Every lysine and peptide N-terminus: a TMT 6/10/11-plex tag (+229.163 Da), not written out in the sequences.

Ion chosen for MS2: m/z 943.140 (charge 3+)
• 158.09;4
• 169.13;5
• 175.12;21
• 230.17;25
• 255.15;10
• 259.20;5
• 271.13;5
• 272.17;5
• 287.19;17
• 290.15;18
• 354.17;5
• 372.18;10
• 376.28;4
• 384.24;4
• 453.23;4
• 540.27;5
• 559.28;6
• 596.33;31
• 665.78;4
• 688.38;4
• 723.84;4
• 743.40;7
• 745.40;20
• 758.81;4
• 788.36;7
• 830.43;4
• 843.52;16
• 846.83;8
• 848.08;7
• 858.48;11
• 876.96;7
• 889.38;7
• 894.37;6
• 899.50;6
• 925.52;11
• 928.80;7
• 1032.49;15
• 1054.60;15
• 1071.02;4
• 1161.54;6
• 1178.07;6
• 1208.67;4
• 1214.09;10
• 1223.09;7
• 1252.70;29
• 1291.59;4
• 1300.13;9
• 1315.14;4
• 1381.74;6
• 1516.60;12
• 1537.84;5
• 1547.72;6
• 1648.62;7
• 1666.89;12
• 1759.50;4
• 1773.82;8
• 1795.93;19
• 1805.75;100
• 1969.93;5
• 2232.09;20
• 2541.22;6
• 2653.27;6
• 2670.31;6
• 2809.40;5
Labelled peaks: 158.09 -> y1-NH3+, 175.12 -> y1+, 230.17 -> intact tag, 259.20 -> a1+, 287.19 -> b1+, 384.24 -> b2+, 596.33 -> b4+, 688.38 -> y8+, 723.84 -> b11++, 743.40 -> b5+, 745.40 -> y9+, 788.36 -> b12++, 830.43 -> b6+, 858.48 -> y10+, 1032.49 -> b8+, 1054.60 -> y12+, 1178.07 -> b21++, 1252.70 -> y14+, 1381.74 -> y15+, 1537.84 -> y16+, 1666.89 -> y17+, 1773.82 -> b14+, 1795.93 -> y18+, 1969.93 -> b16+, 2232.09 -> y22+, 2541.22 -> y25+
Call: GPPDFSSDEEREPTPVLGSGAAVAGR (confident)
PTMs: only the fixed ones; Molecular formula: C118[13C]4H192N33[15N]O43; Calculated monoisotopic mass: 2826.3987 Da; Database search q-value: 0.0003; Protein's organism: Canis lupus

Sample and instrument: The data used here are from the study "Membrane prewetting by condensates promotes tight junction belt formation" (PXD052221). The sample comes from Canis lupus familiaris. Sample details: strain: MDCK-II. Protein cleavage by trypsin. Measurements were performed with Orbitrap Fusion Lumos as the instrument.